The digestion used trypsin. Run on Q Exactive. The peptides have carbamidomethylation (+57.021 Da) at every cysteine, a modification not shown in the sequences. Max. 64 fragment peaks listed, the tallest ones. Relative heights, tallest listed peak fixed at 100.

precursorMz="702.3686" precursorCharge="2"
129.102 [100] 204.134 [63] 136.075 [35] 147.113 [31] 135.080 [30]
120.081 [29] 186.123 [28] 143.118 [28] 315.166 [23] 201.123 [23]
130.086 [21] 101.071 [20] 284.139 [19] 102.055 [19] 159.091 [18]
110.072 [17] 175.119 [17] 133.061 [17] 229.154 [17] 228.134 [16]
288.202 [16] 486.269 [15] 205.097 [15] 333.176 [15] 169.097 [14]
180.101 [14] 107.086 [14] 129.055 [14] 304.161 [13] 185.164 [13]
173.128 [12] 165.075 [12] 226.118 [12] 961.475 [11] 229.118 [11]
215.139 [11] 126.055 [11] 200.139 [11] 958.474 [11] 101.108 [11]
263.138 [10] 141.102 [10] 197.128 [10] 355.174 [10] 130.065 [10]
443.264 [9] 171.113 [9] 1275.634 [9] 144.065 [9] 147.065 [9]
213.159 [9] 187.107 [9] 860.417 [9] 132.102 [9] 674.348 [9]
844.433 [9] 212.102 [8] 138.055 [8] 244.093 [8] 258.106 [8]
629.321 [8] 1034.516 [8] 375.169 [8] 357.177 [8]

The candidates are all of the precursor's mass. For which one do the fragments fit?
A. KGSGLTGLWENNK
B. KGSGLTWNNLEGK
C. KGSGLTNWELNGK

Option B: KGSGLTWNNLEGK.

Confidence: very strong
Fragment matches:
| m/z | ion |
|---|---|
| 101.108 | a1 |
| 102.055 | imm(E) |
| 129.102 | y1-H2O |
| 130.086 | y1-NH3 |
| 147.113 | y1 |
| 159.091 | imm(W) |
| 169.097 | b2-NH3 |
| 186.123 | b2 |
| 187.107 | y2-NH3 |
| 204.134 | y2 |
| 315.166 | y3-H2O |
| 333.176 | y3 |
| 357.177 | int(NLE) |
| 443.264 | b5 |
| 629.321 | b12 2+ |
| 674.348 | y6 |
| 844.433 | b8 |
| 860.417 | y7 |
| 958.474 | b9 |
| 961.475 | y8 |
| 1275.634 | y12 |